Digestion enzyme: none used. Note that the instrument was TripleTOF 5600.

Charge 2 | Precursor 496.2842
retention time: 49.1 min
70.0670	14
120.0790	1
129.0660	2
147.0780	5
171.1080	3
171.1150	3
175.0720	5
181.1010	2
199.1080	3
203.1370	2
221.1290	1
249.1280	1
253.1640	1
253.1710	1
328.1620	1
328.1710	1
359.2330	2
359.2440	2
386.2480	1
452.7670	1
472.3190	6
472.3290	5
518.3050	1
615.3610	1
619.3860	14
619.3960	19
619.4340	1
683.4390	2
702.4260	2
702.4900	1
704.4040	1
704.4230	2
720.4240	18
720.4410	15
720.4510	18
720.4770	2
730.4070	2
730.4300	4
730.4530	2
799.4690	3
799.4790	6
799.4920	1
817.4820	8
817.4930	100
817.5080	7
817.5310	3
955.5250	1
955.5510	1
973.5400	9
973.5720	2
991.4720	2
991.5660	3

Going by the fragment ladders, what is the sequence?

For the precursor at m/z 496.2842 in charge state 2+, the neutral mass is 990.554 Da.

y ions read from the C-terminal end; the starting point is water plus a proton (19.018):
y2 203.1370: +184.1192 = a gap that could be A + L/I
y3 359.2440: +156.1070 = R
y4 472.3290: +113.0850 = L/I
y5 619.3960: +147.0670 = F
y6 720.4410: +101.0450 = T
y7 817.4930: +97.0520 = P
Remaining mass between the last y ion and MH+: 174.07 = a gap consistent with S + S

Sequence with mass gaps: [174.07 Da]PTFLR[184.1192 Da]. Any L could be I.

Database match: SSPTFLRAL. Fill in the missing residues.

174.07: SS, 174.064 by calculation
184.1192: AL, 184.121 by calculation
The whole peptide comes to 990.550 Da, against 990.554 measured.

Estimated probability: 0.99
Peaks accounted for: Imm-P = 70.0670, Imm-F = 120.0790, a2 = 147.0780, internal-PT-CO = 171.1150, b2 = 175.0720, internal-PT = 199.1080, y2 = 203.1370, y3 = 359.2440, y8 2+ = 452.7670, y4 = 472.3290, internal-PTFLR = 615.3610, y5 = 619.3960, y6-H2O = 702.4260, y6 = 720.4410, y7-H2O = 799.4790, y7 = 817.4930, precursor = 991.5660